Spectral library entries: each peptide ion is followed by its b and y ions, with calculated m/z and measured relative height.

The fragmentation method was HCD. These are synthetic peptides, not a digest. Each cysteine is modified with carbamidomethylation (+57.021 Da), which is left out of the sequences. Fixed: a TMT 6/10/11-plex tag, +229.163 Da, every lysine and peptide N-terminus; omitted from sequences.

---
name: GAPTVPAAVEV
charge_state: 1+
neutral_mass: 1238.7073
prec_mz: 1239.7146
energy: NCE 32
peak_list:
- mz: 287.192
  intensity: 6
  ann: "b1"
- mz: 358.229
  intensity: 42
  ann: "b2"
- mz: 455.282
  intensity: 4
  ann: "b3"
- mz: 556.329
  intensity: 59
  ann: "b4"
- mz: 585.324
  intensity: 18
  ann: "y6"
- mz: 655.398
  intensity: 100
  ann: "b5"
- mz: 684.393
  intensity: 2
  ann: "y7"
- mz: 752.450
  intensity: 2
  ann: "b6"
- mz: 823.488
  intensity: 17
  ann: "b7"
- mz: 882.493
  intensity: 4
  ann: "y9"
- mz: 894.525
  intensity: 23
  ann: "b8"
- mz: 953.530
  intensity: 1
  ann: "y10"
- mz: 993.593
  intensity: 11
  ann: "b9"
- mz: 1122.636
  intensity: 8
  ann: "b10"

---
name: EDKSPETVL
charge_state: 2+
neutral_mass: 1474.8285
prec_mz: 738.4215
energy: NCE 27
peak_list:
- mz: 231.170
  intensity: 2
  ann: "y2"
- mz: 332.218
  intensity: 1
  ann: "y3"
- mz: 359.213
  intensity: 6
  ann: "b1"
- mz: 459.768
  intensity: 11
  ann: "b4²⁺"
- mz: 474.240
  intensity: 24
  ann: "b2"
- mz: 558.313
  intensity: 4
  ann: "y5"
- mz: 559.319
  intensity: 3
  ann: "y8²⁺"
- mz: 572.816
  intensity: 38
  ann: "b6²⁺"
- mz: 623.340
  intensity: 53
  ann: "b7²⁺"
- mz: 645.345
  intensity: 1
  ann: "y6"
- mz: 672.874
  intensity: 100
  ann: "b8²⁺"
- mz: 831.498
  intensity: 2
  ann: "b3"
- mz: 918.530
  intensity: 5
  ann: "b4"
- mz: 1002.603
  intensity: 11
  ann: "y7"
- mz: 1117.630
  intensity: 3
  ann: "y8"
- mz: 1144.625
  intensity: 2
  ann: "b6"

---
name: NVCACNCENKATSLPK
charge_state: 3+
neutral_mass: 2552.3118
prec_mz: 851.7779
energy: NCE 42
peak_list:
- mz: 344.213
  intensity: 59
  ann: "b1"
- mz: 376.276
  intensity: 19
  ann: "y1"
- mz: 443.282
  intensity: 23
  ann: "b2"
- mz: 473.328
  intensity: 100
  ann: "y2"
- mz: 586.413
  intensity: 7
  ann: "y3"
- mz: 601.897
  intensity: 2
  ann: "y7²⁺"
- mz: 603.312
  intensity: 23
  ann: "b3"
- mz: 658.919
  intensity: 2
  ann: "y8²⁺"
- mz: 673.445
  intensity: 8
  ann: "y4"
- mz: 674.349
  intensity: 10
  ann: "b4"
- mz: 774.492
  intensity: 7
  ann: "y5"
- mz: 834.380
  intensity: 7
  ann: "b5"
- mz: 845.529
  intensity: 7
  ann: "y6"
- mz: 854.902
  intensity: 5
  ann: "b10²⁺"
- mz: 890.421
  intensity: 5
  ann: "b11²⁺"
- mz: 940.945
  intensity: 4
  ann: "b12²⁺"
- mz: 948.423
  intensity: 7
  ann: "b6"
- mz: 984.461
  intensity: 2
  ann: "b13²⁺"
- mz: 1056.026
  intensity: 1
  ann: "y14²⁺"
- mz: 1108.453
  intensity: 2
  ann: "b7"
- mz: 1237.496
  intensity: 2
  ann: "b8"
- mz: 1351.539
  intensity: 3
  ann: "b9"

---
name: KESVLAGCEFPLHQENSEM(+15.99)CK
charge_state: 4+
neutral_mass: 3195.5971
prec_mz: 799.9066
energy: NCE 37
peak_list:
- mz: 294.218
  intensity: 2
  ann: "b1²⁺"
- mz: 358.739
  intensity: 6
  ann: "b2²⁺"
- mz: 376.276
  intensity: 14
  ann: "y1"
- mz: 402.255
  intensity: 14
  ann: "b3²⁺"
- mz: 451.789
  intensity: 21
  ann: "b4²⁺"
- mz: 508.331
  intensity: 23
  ann: "b5²⁺"
- mz: 536.306
  intensity: 11
  ann: "y2"
- mz: 543.850
  intensity: 25
  ann: "b6²⁺"
- mz: 572.361
  intensity: 14
  ann: "b7²⁺"
- mz: 587.428
  intensity: 2
  ann: "b1"
- mz: 643.022
  intensity: 8
  ann: "b13³⁺"
- mz: 652.376
  intensity: 23
  ann: "b8²⁺"
- mz: 683.342
  intensity: 6
  ann: "y3"
- mz: 685.708
  intensity: 10
  ann: "b14³⁺"
- mz: 704.313
  intensity: 7
  ann: "y9²⁺"
- mz: 716.897
  intensity: 100
  ann: "b9²⁺"
- mz: 728.722
  intensity: 8
  ann: "b15³⁺"
- mz: 766.737
  intensity: 5
  ann: "b16³⁺"
- mz: 790.431
  intensity: 83
  ann: "b10²⁺"
- mz: 803.503
  intensity: 3
  ann: "b3"
- mz: 809.382
  intensity: 3
  ann: "y11²⁺"
- mz: 812.384
  intensity: 4
  ann: "y4"
- mz: 838.958
  intensity: 6
  ann: "b11²⁺"
- mz: 895.500
  intensity: 17
  ann: "b12²⁺"
- mz: 899.416
  intensity: 4
  ann: "y5"
- mz: 902.571
  intensity: 6
  ann: "b4"
- mz: 964.029
  intensity: 2
  ann: "b13²⁺"
- mz: 1013.459
  intensity: 5
  ann: "y6"
- mz: 1015.655
  intensity: 4
  ann: "b5"
- mz: 1086.692
  intensity: 3
  ann: "b6"
- mz: 1142.502
  intensity: 5
  ann: "y7"
- mz: 1143.714
  intensity: 2
  ann: "b7"
- mz: 1270.561
  intensity: 3
  ann: "y8"

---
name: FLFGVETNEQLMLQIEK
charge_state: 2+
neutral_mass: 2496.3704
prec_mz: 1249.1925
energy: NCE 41
peak_list:
- mz: 376.276
  intensity: 62
  ann: "y1"
- mz: 377.239
  intensity: 100
  ann: "b1"
- mz: 490.323
  intensity: 66
  ann: "b2"
- mz: 505.318
  intensity: 23
  ann: "y2"
- mz: 618.402
  intensity: 21
  ann: "y3"
- mz: 637.391
  intensity: 36
  ann: "b3"
- mz: 694.413
  intensity: 62
  ann: "b4"
- mz: 746.461
  intensity: 13
  ann: "y4"
- mz: 793.481
  intensity: 32
  ann: "b5"
- mz: 859.545
  intensity: 9
  ann: "y5"
- mz: 922.524
  intensity: 35
  ann: "b6"
- mz: 990.586
  intensity: 5
  ann: "y6"
- mz: 1023.571
  intensity: 9
  ann: "b7"
- mz: 1103.670
  intensity: 5
  ann: "y7"
- mz: 1137.614
  intensity: 15
  ann: "b8"
- mz: 1266.657
  intensity: 12
  ann: "b9"
- mz: 1394.715
  intensity: 11
  ann: "b10"

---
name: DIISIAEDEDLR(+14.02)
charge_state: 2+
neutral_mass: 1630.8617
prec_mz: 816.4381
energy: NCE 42
peak_list:
- mz: 189.135
  intensity: 35
  ann: "y1"
- mz: 302.219
  intensity: 100
  ann: "y2"
- mz: 345.197
  intensity: 70
  ann: "b1"
- mz: 417.246
  intensity: 4
  ann: "y3"
- mz: 458.281
  intensity: 30
  ann: "b2"
- mz: 546.288
  intensity: 9
  ann: "y4"
- mz: 571.365
  intensity: 17
  ann: "b3"
- mz: 658.397
  intensity: 21
  ann: "b4"
- mz: 661.315
  intensity: 3
  ann: "y5"
- mz: 771.481
  intensity: 5
  ann: "b5"
- mz: 842.518
  intensity: 5
  ann: "b6"
- mz: 861.395
  intensity: 3
  ann: "y7"
- mz: 971.561
  intensity: 2
  ann: "b7"
- mz: 974.479
  intensity: 1
  ann: "y8"
- mz: 1061.511
  intensity: 3
  ann: "y9"
- mz: 1086.588
  intensity: 2
  ann: "b8"
- mz: 1174.595
  intensity: 2
  ann: "y10"
- mz: 1287.679
  intensity: 2
  ann: "y11"

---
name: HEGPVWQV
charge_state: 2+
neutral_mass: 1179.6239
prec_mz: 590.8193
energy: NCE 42
peak_list:
- mz: 118.086
  intensity: 5
  ann: "y1"
- mz: 246.145
  intensity: 6
  ann: "y2"
- mz: 325.677
  intensity: 36
  ann: "b4²⁺"
- mz: 367.229
  intensity: 51
  ann: "b1"
- mz: 375.211
  intensity: 10
  ann: "b5²⁺"
- mz: 496.272
  intensity: 52
  ann: "b2"
- mz: 532.280
  intensity: 5
  ann: "b7²⁺"
- mz: 553.293
  intensity: 100
  ann: "b3"
- mz: 650.346
  intensity: 15
  ann: "b4"
- mz: 749.414
  intensity: 59
  ann: "b5"
- mz: 935.494
  intensity: 6
  ann: "b6"

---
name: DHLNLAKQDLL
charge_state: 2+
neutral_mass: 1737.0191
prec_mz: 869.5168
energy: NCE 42
peak_list:
- mz: 345.197
  intensity: 100
  ann: "b1"
- mz: 482.256
  intensity: 72
  ann: "b2"
- mz: 595.340
  intensity: 32
  ann: "b3"
- mz: 625.885
  intensity: 7
  ann: "b7²⁺"
- mz: 689.914
  intensity: 4
  ann: "b8²⁺"
- mz: 709.383
  intensity: 49
  ann: "b4"
- mz: 747.427
  intensity: 26
  ann: "b9²⁺"
- mz: 822.467
  intensity: 22
  ann: "b5"
- mz: 845.529
  intensity: 12
  ann: "y5"
- mz: 893.504
  intensity: 17
  ann: "b6"
- mz: 916.567
  intensity: 11
  ann: "y6"
- mz: 1029.651
  intensity: 7
  ann: "y7"
- mz: 1143.693
  intensity: 9
  ann: "y8"
- mz: 1256.778
  intensity: 4
  ann: "y9"
- mz: 1393.836
  intensity: 2
  ann: "y10"

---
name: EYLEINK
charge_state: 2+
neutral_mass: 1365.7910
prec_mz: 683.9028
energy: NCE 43
peak_list:
- mz: 359.213
  intensity: 100
  ann: "b1"
- mz: 376.276
  intensity: 41
  ann: "y1"
- mz: 490.319
  intensity: 43
  ann: "y2"
- mz: 522.276
  intensity: 68
  ann: "b2"
- mz: 603.403
  intensity: 29
  ann: "y3"
- mz: 635.360
  intensity: 39
  ann: "b3"
- mz: 732.445
  intensity: 17
  ann: "y4"
- mz: 764.403
  intensity: 66
  ann: "b4"
- mz: 845.529
  intensity: 10
  ann: "y5"
- mz: 877.487
  intensity: 13
  ann: "b5"
- mz: 991.530
  intensity: 6
  ann: "b6"
- mz: 1008.593
  intensity: 10
  ann: "y6"

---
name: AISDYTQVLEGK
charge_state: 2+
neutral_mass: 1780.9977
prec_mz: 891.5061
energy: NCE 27
peak_list:
- mz: 301.207
  intensity: 51
  ann: "b1"
- mz: 376.276
  intensity: 20
  ann: "y1"
- mz: 414.291
  intensity: 64
  ann: "b2"
- mz: 433.297
  intensity: 100
  ann: "y2"
- mz: 501.323
  intensity: 19
  ann: "b3"
- mz: 562.340
  intensity: 41
  ann: "y3"
- mz: 616.350
  intensity: 99
  ann: "b4"
- mz: 675.424
  intensity: 45
  ann: "y4"
- mz: 741.406
  intensity: 1
  ann: "y11²⁺"
- mz: 774.492
  intensity: 17
  ann: "y5"
- mz: 779.414
  intensity: 20
  ann: "b5"
- mz: 880.461
  intensity: 12
  ann: "b6"
- mz: 902.551
  intensity: 11
  ann: "y6"
- mz: 1003.599
  intensity: 12
  ann: "y7"
- mz: 1008.520
  intensity: 13
  ann: "b7"
- mz: 1107.588
  intensity: 17
  ann: "b8"
- mz: 1166.662
  intensity: 28
  ann: "y8"
- mz: 1220.672
  intensity: 10
  ann: "b9"
- mz: 1281.689
  intensity: 4
  ann: "y9"
- mz: 1349.715
  intensity: 12
  ann: "b10"
- mz: 1368.721
  intensity: 13
  ann: "y10"
- mz: 1481.805
  intensity: 4
  ann: "y11"

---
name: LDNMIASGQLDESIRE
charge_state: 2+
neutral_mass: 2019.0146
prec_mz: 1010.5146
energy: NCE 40
peak_list:
- mz: 148.060
  intensity: 5
  ann: "y1"
- mz: 304.162
  intensity: 13
  ann: "y2"
- mz: 343.254
  intensity: 36
  ann: "b1"
- mz: 417.246
  intensity: 21
  ann: "y3"
- mz: 458.281
  intensity: 100
  ann: "b2"
- mz: 504.278
  intensity: 66
  ann: "y4"
- mz: 572.324
  intensity: 70
  ann: "b3"
- mz: 633.320
  intensity: 94
  ann: "y5"
- mz: 703.365
  intensity: 83
  ann: "b4"
- mz: 748.347
  intensity: 6
  ann: "y6"
- mz: 816.449
  intensity: 45
  ann: "b5"
- mz: 887.486
  intensity: 28
  ann: "b6"
- mz: 974.518
  intensity: 13
  ann: "b7"
- mz: 989.490
  intensity: 5
  ann: "y8"
- mz: 1031.539
  intensity: 8
  ann: "b8"
- mz: 1046.511
  intensity: 8
  ann: "y9"
- mz: 1159.598
  intensity: 9
  ann: "b9"
- mz: 1204.580
  intensity: 12
  ann: "y11"
- mz: 1317.664
  intensity: 7
  ann: "y12"
- mz: 1562.748
  intensity: 5
  ann: "y14"